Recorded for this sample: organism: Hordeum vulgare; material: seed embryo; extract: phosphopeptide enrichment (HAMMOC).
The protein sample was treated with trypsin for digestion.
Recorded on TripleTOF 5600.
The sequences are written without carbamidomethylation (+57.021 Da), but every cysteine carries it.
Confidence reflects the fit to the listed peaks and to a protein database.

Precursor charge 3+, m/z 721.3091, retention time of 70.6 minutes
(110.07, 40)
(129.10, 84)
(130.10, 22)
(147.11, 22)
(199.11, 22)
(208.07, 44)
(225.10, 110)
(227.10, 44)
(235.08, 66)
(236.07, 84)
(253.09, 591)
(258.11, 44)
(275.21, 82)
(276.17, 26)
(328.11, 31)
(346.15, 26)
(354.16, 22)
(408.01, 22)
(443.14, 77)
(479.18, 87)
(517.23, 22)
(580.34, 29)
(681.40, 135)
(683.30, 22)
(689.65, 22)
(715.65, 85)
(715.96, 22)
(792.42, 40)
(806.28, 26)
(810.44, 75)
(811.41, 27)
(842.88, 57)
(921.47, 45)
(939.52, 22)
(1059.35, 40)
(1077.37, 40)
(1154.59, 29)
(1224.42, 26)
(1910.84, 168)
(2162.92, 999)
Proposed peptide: DHPEPDDDSSEQETGTFKK
Conf.: firm, 99%
PTMs: none
Monoisotopic mass: 2160.9084 Da
Mass error: -1.3 ppm
Intensity explained: 46%
Cleavages seen: 9 of 18
Observed mass: 2160.905 Da
Residues whose order the peaks leave open: D1-H2, P3-E4, P5-D7, D8-E11, G15-F17
Matched peaks:
253.09: b(2)
681.40: y(6)
225.10: a(2)
479.18: b(4)
129.10: y(1)-18
275.21: y(2)
810.44: y(7)
235.08: b(2)-18
921.47: y(8)-17
227.10: int PE
1077.37: b(10)-18
110.07: imm H
792.42: y(7)-18
328.11: int PDD
580.34: y(5)
806.28: b(7)
1224.42: b(11)
147.11: y(1)
199.11: int PE-28